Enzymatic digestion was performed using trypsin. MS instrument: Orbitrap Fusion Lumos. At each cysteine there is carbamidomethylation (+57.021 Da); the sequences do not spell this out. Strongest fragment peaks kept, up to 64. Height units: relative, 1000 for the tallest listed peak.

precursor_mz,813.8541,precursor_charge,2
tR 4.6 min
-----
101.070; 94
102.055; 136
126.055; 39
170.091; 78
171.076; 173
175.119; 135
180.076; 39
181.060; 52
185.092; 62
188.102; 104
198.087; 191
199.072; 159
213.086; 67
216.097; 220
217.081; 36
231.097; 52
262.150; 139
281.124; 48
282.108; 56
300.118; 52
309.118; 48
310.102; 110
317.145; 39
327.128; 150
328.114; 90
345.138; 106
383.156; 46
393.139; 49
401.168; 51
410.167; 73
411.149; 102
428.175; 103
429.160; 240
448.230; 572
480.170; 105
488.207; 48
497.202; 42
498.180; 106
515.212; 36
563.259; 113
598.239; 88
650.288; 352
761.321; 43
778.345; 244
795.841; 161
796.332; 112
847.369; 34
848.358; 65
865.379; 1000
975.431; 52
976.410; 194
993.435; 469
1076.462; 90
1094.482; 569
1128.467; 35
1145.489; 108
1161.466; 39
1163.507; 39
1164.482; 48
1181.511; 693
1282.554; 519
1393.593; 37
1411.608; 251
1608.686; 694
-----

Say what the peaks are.
175.12 = y1; 262.15 = y2; 448.23 = y3; 563.26 = y4; 650.29 = y5; 778.35 = y6; 865.38 = y7; 993.44 = y8; 1094.48 = y9; 1181.51 = y10; 1282.55 = y11; 1411.61 = y12; 216.10 = b2; 345.14 = b3; 761.32 = y6-NH3; 847.37 = y7-H2O; 848.36 = y7-NH3; 975.43 = y8-H2O; 976.41 = y8-NH3; 1163.51 = y10-H2O; 1164.48 = y10-NH3; 1393.59 = y12-H2O; 198.09 = b2-H2O; 199.07 = b2-NH3; 327.13 = b3-H2O; 328.11 = b3-NH3; 428.18 = b4-H2O; 429.16 = b4-NH3; 515.21 = b5-H2O; 1161.47 = b11-H2O; 101.07 = a1; 188.10 = a2; 317.15 = a3; 213.09 = int. ET-H2O; 217.08 = int. SE; 231.10 = int. ET; 102.06 = immonium E

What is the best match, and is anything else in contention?
QSETSTQSQSDWSR (almost certain, 99%)

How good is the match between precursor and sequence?
m/z (calc) = 813.8532; error = +1.2 ppm.

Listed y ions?
y1, y2, y3, y4, y5, y6, y7, y8, y9, y10, y11 and y12.

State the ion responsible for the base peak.
Ion y7 is the peak at m/z 865.379: the last 7 residues (SQSDWSR), charge 1+.

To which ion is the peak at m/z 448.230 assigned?
m/z 448.230 is identified as y3, representing the last 3 residues (WSR), charge 1+.